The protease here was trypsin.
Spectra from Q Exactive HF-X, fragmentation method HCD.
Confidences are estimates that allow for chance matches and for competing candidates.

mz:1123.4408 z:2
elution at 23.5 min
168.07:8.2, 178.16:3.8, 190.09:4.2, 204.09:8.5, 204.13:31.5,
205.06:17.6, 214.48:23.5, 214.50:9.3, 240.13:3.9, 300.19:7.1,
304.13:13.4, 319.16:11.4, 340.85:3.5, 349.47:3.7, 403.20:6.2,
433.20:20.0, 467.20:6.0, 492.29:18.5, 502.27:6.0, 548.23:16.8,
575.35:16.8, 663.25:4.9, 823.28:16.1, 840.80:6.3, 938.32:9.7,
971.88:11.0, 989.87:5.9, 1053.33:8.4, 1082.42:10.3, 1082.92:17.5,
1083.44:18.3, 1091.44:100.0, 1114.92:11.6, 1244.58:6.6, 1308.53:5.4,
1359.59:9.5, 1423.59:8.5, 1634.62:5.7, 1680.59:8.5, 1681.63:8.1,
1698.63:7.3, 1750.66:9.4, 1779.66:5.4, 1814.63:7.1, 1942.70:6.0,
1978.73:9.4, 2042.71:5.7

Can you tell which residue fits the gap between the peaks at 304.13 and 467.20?
Observed 163.07, residue mass 163.06, matched to tyrosine (Y).

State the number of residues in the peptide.
The peptide has 19 residues.

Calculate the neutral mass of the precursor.
2244.867 Da, the result of (m/z minus 1.00728) times 2.

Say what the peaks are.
{"204.13": "y2", "205.06": "b2", "240.13": "b3-CH4SO", "304.13": "b3", "319.16": "y3", "403.20": "b4-CH4SO", "433.20": "y4", "467.20": "b4", "502.27": "b5-CH4SO", "548.23": "y5", "663.25": "y6", "823.28": "y7", "840.80": "y14 2+", "938.32": "y8", "971.88": "y16 2+", "1053.33": "y9", "1091.44": "parent-CH4SO 2+", "1114.92": "parent-NH3 2+", "1359.59": "b12-CH4SO", "1423.59": "b12", "1680.59": "y14", "1681.63": "b14-NH3", "1698.63": "b14", "1779.66": "y15", "1978.73": "b17-CH4SO", "2042.71": "b17"}

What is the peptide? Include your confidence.
1. GM(+15.99)VYVNQNRDDDC(+57.02)DDNDGK | very high, 99%

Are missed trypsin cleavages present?
1, on the C-terminal side of R9.

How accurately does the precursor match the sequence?
The calculated m/z comes out at 1123.4397, for an error of +1.0 ppm.